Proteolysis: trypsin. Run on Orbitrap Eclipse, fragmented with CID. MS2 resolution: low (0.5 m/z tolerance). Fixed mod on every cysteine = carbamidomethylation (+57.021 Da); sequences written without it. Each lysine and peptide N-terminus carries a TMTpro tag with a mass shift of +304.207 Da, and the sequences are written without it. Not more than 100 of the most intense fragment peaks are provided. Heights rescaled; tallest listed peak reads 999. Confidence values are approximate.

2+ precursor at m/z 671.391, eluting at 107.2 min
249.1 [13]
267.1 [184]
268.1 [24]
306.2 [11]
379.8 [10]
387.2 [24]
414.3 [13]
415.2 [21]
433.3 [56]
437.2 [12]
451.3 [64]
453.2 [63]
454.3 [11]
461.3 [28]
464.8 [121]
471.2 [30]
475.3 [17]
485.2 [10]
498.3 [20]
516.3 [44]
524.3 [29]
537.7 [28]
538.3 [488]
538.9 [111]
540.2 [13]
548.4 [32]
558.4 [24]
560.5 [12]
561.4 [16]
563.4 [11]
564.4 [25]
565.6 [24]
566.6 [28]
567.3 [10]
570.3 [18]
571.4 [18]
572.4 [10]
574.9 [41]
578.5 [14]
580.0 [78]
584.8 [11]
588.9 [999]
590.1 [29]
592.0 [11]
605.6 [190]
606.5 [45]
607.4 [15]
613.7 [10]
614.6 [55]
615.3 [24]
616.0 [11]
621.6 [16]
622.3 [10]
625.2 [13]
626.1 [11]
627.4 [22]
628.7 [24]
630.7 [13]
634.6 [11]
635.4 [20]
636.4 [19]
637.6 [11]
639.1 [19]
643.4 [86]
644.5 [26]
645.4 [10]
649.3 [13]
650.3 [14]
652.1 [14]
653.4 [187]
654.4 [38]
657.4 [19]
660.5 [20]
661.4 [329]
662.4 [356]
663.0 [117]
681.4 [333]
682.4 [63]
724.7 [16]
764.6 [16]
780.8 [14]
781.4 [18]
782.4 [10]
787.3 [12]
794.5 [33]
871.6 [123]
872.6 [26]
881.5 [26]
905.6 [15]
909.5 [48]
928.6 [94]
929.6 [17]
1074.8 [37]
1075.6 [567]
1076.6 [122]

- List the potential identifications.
  GVSLPLGFTF
Conf.: near certain
Competing matches: none found

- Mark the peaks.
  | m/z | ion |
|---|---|
| 1075.6 | b8 |
| 662.4 | prec-18^2+ |
| 681.4 | y6 |
| 661.4 | b4 |
| 267.1 | y2 |
| 871.6 | b6 |
| 1076.6 | b8 isotope |
| 928.6 | b7 |
| 643.4 | b4-18 |
| 682.4 | y6 isotope |
| 453.2 | y4-18 |
| 433.3 | a2 |
| 794.5 | y7 |
| 548.4 | b3 |
| 471.2 | y4 |
| 461.3 | b2 |
| 644.5 | b4-18 isotope |
| 881.5 | y8 |
| 872.6 | b6 isotope |
| 929.6 | b7 isotope |
| 454.3 | y4-18 isotope |

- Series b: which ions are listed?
  b2, b3, b4, b6, b7 and b8.

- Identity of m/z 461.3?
  That peak, m/z 461.3, is b2: the first 2 residues (GV), charge 1+.

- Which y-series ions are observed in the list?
  y2, y4, y6, y7 and y8.

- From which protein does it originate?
  Hexokinase-2 (HK2, P52789), residues 593 to 602.